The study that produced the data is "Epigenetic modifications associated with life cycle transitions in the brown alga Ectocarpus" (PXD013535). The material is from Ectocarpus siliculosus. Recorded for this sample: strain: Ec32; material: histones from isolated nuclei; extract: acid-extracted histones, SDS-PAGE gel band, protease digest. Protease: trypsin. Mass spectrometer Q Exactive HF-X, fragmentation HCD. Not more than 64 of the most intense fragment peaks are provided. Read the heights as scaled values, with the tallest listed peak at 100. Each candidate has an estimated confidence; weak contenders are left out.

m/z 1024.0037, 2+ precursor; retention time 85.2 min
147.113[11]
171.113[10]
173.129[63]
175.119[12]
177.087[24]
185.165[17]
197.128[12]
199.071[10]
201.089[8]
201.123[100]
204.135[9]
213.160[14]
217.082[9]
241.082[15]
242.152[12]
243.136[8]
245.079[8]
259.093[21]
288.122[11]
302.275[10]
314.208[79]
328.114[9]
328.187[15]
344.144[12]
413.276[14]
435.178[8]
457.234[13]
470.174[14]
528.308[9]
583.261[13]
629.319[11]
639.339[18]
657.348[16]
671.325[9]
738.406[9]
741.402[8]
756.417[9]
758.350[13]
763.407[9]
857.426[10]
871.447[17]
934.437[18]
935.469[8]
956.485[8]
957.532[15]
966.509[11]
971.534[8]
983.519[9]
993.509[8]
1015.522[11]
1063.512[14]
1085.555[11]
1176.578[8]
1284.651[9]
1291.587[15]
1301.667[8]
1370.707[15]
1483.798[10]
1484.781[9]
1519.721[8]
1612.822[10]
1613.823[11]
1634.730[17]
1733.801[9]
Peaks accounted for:
y_2	177.087
y_4	435.178
y_8	934.437
y_10	1176.578
y_11	1291.587
y_13	1519.721
y_14	1634.730
y_15	1733.801
b_2	201.123
b_3	314.208
b_4	413.276
b_5	528.308
b_6	657.348
b_7	756.417
b_8	871.447
b_12	1370.707
b_13	1483.798
b_14	1612.822
y_3-H2O	288.122
b_6-H2O	639.339
b_7-H2O	738.406
b_9-H2O	966.509
a_2	173.129
internal VL-CO	185.165
internal ES-H2O	199.071
internal VL	213.160
internal ES	217.082
internal EE-H2O	241.082
internal IE	243.136
internal DE	245.079
internal EE	259.093
internal LVD	328.187
internal VDE	344.144
internal LVDE	457.234
b_14 13C	1613.823
Match: TVLVDEVDIEKELEEESA
P(correct): 0.99
PTMs: none; Monoisotopic mass: 2045.9892 Da; Matched intensity: 69%; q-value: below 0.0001; Taxon: Ectocarpus siliculosus; Observed mass: 2045.993 Da; Order not fixed by the main ion series: T1-V2, I9-E10, K11-E12, S17-A18